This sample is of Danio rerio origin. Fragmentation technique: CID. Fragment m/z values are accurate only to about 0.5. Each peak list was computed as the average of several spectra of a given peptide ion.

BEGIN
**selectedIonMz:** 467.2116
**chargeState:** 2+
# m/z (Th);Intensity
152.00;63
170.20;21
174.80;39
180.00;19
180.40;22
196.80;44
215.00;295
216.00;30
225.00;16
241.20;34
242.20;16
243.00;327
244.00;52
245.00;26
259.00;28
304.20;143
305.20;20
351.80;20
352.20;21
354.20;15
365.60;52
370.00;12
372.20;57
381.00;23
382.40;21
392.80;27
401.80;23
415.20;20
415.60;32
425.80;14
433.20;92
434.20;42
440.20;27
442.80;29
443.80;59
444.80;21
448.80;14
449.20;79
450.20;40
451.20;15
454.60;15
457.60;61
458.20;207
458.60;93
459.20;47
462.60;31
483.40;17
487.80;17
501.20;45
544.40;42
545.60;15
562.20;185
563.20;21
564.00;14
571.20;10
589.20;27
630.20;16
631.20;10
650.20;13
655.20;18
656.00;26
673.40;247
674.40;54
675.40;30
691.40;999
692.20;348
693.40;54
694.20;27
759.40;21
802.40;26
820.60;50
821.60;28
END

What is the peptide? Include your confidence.
LEEEEER (0.99)

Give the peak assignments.
215.00 → a2
243.00 → b2
304.20 → y2
372.20 → b3
415.20 → y3-H2O
433.20 → y3
458.20 → precursor-H2O^2
501.20 → b4
562.20 → y4
563.20 → y4 M+1
691.40 → y5
759.40 → b6
802.40 → y6-H2O

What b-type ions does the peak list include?
b2, b3, b4 and b6.

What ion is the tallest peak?
The peak at m/z 691.40 is y5: the last 5 residues (EEEER), charge 1+.

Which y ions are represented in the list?
y2, y3, y4 and y5.

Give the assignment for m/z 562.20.
m/z 562.20 is assigned as y4, that is, the last 4 residues (EEER), charge 1+.